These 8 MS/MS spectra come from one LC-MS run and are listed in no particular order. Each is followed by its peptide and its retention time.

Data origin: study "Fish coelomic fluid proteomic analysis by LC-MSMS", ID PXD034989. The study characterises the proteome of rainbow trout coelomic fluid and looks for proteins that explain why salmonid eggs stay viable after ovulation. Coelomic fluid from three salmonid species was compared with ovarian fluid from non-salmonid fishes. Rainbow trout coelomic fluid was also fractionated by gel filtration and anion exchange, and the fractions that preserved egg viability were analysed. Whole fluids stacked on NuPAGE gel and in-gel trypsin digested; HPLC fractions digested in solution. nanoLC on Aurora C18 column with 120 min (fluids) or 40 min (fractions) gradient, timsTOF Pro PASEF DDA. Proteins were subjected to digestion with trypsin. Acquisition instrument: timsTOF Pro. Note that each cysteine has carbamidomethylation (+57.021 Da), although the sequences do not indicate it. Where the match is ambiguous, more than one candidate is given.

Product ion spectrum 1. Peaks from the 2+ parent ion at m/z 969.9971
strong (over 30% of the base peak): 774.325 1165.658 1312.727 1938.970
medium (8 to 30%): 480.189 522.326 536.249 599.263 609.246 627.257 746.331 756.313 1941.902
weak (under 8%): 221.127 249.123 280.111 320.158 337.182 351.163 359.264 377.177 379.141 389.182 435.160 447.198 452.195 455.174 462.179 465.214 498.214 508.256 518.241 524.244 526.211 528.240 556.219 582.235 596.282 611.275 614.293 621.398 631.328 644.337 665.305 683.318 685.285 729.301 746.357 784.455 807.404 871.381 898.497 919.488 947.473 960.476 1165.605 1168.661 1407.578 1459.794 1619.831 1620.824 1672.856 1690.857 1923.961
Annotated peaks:
m/z 359.264: y(3)
m/z 522.326: y(4)
m/z 621.398: y(5)
m/z 784.455: y(6)
m/z 898.497: y(7)
m/z 1165.658: y(10)
m/z 1312.727: y(11)
m/z 1459.794: y(12)
m/z 1619.831: y(13)
m/z 1690.857: y(14)
m/z 249.123: b(2)
m/z 320.158: b(3)
m/z 480.189: b(4)
m/z 627.257: b(5)
m/z 774.325: b(6)
m/z 871.381: b(7)
m/z 462.179: b(4)-H2O
m/z 609.246: b(5)-H2O
m/z 756.313: b(6)-H2O
m/z 221.127: a(2)
m/z 452.195: a(4)
m/z 599.263: a(5)
m/z 746.331: a(6)
m/z 1938.970: precursor
m/z 379.141: internal FAC
m/z 455.174: internal CFF
m/z 526.211: internal FACF
m/z 644.337: internal PVANYV
m/z 1620.824: y(13)+i
Likeliest peptide: TFACFFPVANYVYIVK (99%)
Retention time: 94.8 min

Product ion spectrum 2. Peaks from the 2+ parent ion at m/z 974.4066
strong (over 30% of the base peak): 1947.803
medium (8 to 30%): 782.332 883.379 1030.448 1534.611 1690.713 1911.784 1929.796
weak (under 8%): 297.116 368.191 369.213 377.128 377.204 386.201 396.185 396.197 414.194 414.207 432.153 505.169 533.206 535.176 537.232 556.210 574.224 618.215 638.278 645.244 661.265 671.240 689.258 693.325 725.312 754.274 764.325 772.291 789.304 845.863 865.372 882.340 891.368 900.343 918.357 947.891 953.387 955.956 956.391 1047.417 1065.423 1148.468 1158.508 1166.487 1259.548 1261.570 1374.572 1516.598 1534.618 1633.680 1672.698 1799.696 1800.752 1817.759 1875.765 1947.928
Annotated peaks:
m/z 377.204: y(3)
m/z 537.232: y(4)
m/z 638.278: y(5)
m/z 725.312: y(6)
m/z 782.332: y(7)
m/z 883.379: y(8)
m/z 1030.448: y(9)
m/z 1158.508: y(10)
m/z 1259.548: y(11)
m/z 1374.572: y(12)
m/z 1534.618: y(13)
m/z 1633.680: y(14)
m/z 1690.713: y(15)
m/z 845.863: y(15)²⁺
m/z 414.194: b(4)
m/z 574.224: b(5)
m/z 689.258: b(6)
m/z 918.357: b(8)
m/z 1065.423: b(9)
m/z 1166.487: b(10)
m/z 764.325: y(7)-H2O
m/z 865.372: y(8)-H2O
m/z 1516.598: y(13)-H2O
m/z 1672.698: y(15)-H2O
m/z 1800.752: y(16)-H2O
m/z 297.116: b(3)-H2O
m/z 396.185: b(4)-H2O
m/z 556.210: b(5)-H2O
m/z 671.240: b(6)-H2O
m/z 772.291: b(7)-H2O
m/z 900.343: b(8)-H2O
m/z 1047.417: b(9)-H2O
m/z 1148.468: b(10)-H2O
m/z 386.201: a(4)
m/z 1947.803: precursor
m/z 432.153: internal GVCD
m/z 505.169: internal CDTQ
Likeliest peptide: EQGVCDTQFTGSTCETK (99%)
Retention time: 29.8 min

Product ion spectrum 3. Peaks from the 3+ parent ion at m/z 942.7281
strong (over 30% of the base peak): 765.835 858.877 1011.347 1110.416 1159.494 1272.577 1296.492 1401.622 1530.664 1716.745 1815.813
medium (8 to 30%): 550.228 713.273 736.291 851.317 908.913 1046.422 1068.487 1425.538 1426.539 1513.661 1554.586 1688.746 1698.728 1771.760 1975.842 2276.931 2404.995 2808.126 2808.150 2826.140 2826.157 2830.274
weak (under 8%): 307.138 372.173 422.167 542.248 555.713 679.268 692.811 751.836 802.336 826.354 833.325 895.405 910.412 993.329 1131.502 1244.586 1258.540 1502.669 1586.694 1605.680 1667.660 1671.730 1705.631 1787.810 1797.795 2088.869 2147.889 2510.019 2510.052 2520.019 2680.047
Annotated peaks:
m/z 422.167: y(3)
m/z 550.228: y(4)
m/z 679.268: y(5)
m/z 736.291: y(6)
m/z 851.317: y(7)
m/z 1011.347: y(8)
m/z 1110.416: y(9)
m/z 555.713: y(9)²⁺
m/z 1296.492: y(10)
m/z 1425.538: y(11)
m/z 713.273: y(11)²⁺
m/z 1554.586: y(12)
m/z 1667.660: y(13)
m/z 2510.019: y(20)
m/z 542.248: b(4)
m/z 1159.494: b(9)
m/z 1272.577: b(10)
m/z 1401.622: b(11)
m/z 1530.664: b(12)
m/z 765.835: b(12)²⁺
m/z 1716.745: b(13)
m/z 858.877: b(13)²⁺
m/z 1815.813: b(14)
m/z 1975.842: b(15)
m/z 2147.889: b(17)
m/z 2276.931: b(18)
m/z 2404.995: b(19)
m/z 2520.019: b(20)
m/z 2680.047: b(21)
m/z 993.329: y(8)-H2O
m/z 1698.728: b(13)-H2O
m/z 1797.795: b(14)-H2O
m/z 1131.502: a(9)
m/z 1244.586: a(10)
m/z 1502.669: a(12)
m/z 1688.746: a(13)
m/z 1787.810: a(14)
m/z 2826.157: precursor
m/z 372.173: internal LEE
m/z 1426.539: y(11)+i
Likeliest peptide: RCPQSQECLLEEWVCDGEQDCK (99%)
Retention time: 68.6 min

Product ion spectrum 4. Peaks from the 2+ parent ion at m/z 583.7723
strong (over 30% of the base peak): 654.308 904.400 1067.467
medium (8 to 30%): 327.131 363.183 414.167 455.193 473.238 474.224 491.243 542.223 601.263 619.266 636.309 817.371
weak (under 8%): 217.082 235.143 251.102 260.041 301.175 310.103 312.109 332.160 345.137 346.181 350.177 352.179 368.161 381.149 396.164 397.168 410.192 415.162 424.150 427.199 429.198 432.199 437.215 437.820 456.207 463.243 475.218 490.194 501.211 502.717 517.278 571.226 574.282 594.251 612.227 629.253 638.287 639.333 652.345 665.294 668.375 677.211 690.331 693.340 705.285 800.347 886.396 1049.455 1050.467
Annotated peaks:
m/z 363.183: y(3)
m/z 491.243: y(4)
m/z 654.308: y(5)
m/z 817.371: y(6)
m/z 904.400: y(7)
m/z 1067.467: y(8)
m/z 350.177: b(3)
m/z 473.238: y(4)-H2O
m/z 474.224: y(4)-NH3
m/z 636.309: y(5)-H2O
m/z 800.347: y(6)-NH3
m/z 886.396: y(7)-H2O
m/z 1049.455: y(8)-H2O
m/z 332.160: b(3)-H2O
m/z 235.143: a(2)
m/z 217.082: internal SE
m/z 251.102: internal YS
m/z 327.131: internal YY
m/z 345.137: internal QSE
m/z 414.167: internal YSY
m/z 455.193: internal YYQ
m/z 542.223: internal SYYQ
m/z 1050.467: y(8)-H2O+i
Likeliest peptide: VYSYYQSEK (99%)
Retention time: 17.6 min

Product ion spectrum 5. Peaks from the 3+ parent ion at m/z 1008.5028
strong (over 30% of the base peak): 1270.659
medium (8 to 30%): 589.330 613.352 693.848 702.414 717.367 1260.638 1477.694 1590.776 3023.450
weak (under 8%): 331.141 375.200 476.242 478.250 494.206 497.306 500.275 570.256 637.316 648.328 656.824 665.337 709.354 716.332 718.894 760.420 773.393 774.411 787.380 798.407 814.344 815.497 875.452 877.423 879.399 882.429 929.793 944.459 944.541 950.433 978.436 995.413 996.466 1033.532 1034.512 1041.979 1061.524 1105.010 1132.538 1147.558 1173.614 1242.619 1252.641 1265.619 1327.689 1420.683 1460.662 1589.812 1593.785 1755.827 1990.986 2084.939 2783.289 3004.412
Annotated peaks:
m/z 375.200: y(3)
m/z 476.242: y(4)
m/z 589.330: y(5)
m/z 702.414: y(6)
m/z 815.497: y(7)
m/z 944.541: y(8)
m/z 1173.614: y(10)
m/z 1270.659: y(11)
m/z 717.367: y(12)²⁺
m/z 882.429: y(15)²⁺
m/z 1990.986: y(17)
m/z 1132.538: y(20)²⁺
m/z 500.275: b(5)
m/z 613.352: b(6)
m/z 760.420: b(7)
m/z 875.452: b(8)
m/z 1033.532: b(10)
m/z 1147.558: b(11)
m/z 1260.638: b(12)
m/z 1420.683: b(13)
m/z 1477.694: b(14)
m/z 1590.776: b(15)
m/z 1252.641: y(11)-H2O
m/z 944.459: b(9)-H2O
m/z 1242.619: b(12)-H2O
m/z 1460.662: b(14)-NH3
m/z 331.141: internal LCG
m/z 494.206: internal CGLY
Likeliest peptide: IGLSELFDSANLCGLYPDNELLLTEAR (99%)
Retention time: 98.0 min

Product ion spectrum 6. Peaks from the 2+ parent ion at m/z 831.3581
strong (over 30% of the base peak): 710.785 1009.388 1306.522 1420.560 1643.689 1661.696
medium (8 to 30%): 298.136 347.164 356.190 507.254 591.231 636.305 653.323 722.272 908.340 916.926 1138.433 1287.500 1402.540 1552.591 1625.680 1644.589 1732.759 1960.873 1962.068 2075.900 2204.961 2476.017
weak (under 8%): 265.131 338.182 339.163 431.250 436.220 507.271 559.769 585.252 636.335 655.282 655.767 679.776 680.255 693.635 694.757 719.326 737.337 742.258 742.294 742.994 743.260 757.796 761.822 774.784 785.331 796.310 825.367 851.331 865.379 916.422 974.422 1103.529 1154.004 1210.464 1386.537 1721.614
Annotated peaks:
m/z 347.164: y(3)
m/z 591.231: y(5)
m/z 722.272: y(6)
m/z 851.331: y(7)
m/z 908.340: y(8)
m/z 1009.388: y(9)
m/z 1138.433: y(10)
m/z 1306.522: y(12)
m/z 1420.560: y(13)
m/z 710.785: y(13)²⁺
m/z 356.190: b(3)
m/z 653.323: b(6)
m/z 1402.540: y(13)-H2O
m/z 338.182: b(3)-H2O
m/z 339.163: b(3)-NH3
m/z 436.220: b(4)-NH3
m/z 507.254: b(5)-NH3
m/z 636.305: b(6)-NH3
m/z 737.337: b(7)-NH3
m/z 1661.696: precursor
m/z 298.136: internal PAE
m/z 585.252: internal PAETGE
Likeliest peptide: QLNPAETGEMEDGDR (99%)
Retention time: 30.6 min

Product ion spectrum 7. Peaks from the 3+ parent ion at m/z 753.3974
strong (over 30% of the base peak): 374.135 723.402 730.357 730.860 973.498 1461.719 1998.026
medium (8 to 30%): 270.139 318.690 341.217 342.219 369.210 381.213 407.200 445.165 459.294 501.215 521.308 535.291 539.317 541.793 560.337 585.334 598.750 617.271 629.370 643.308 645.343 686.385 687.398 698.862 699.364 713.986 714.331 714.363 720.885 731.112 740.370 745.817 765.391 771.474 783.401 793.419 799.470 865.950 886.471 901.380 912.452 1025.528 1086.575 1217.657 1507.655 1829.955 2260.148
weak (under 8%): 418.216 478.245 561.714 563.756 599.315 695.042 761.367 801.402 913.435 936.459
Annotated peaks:
m/z 459.294: y(5)
m/z 560.337: y(6)
m/z 723.402: y(7)
m/z 886.471: y(8)
m/z 973.498: y(9)
m/z 1086.575: y(10)
m/z 730.357: y(13)²⁺
m/z 1998.026: y(19)
m/z 629.370: b(6)
m/z 686.385: b(7)
m/z 799.470: b(8)
m/z 478.245: y(9)-H2O²⁺
m/z 535.291: y(10)-NH3²⁺
m/z 599.315: y(11)-H2O²⁺
m/z 771.474: a(8)
m/z 341.217: internal AVGL
m/z 369.210: internal PTAV
m/z 374.135: internal PM(ox)E
m/z 539.317: internal PTAVGL
m/z 730.860: y(13)²⁺+i
Likeliest peptide: IFPTAVGLPM(ox)ELSYYTAAVAK (99%)
Retention time: 103.7 min

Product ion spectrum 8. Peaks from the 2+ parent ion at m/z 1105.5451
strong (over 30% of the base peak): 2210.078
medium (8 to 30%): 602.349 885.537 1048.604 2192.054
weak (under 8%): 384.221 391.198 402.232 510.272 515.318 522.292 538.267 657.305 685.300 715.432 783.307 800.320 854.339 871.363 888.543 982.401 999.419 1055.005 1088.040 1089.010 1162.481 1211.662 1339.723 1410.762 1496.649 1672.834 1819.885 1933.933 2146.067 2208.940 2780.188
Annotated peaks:
m/z 402.232: y(4)
m/z 515.318: y(5)
m/z 602.349: y(6)
m/z 715.432: y(7)
m/z 885.537: y(9)
m/z 1048.604: y(10)
m/z 1211.662: y(11)
m/z 1339.723: y(12)
m/z 1410.762: y(13)
m/z 1672.834: y(15)
m/z 1819.885: y(16)
m/z 1933.933: y(17)
m/z 391.198: b(3)
m/z 538.267: b(4)
m/z 685.300: b(5)
m/z 800.320: b(6)
m/z 871.363: b(7)
m/z 999.419: b(8)
m/z 1162.481: b(9)
m/z 384.221: y(4)-H2O
m/z 783.307: b(6)-NH3
m/z 854.339: b(7)-NH3
m/z 982.401: b(8)-NH3
m/z 510.272: a(4)
m/z 657.305: a(5)
m/z 2210.078: precursor
Likeliest peptide: LYNFM(ox)DAQYYGLISLGTPK (99%)
Retention time: 85.7 min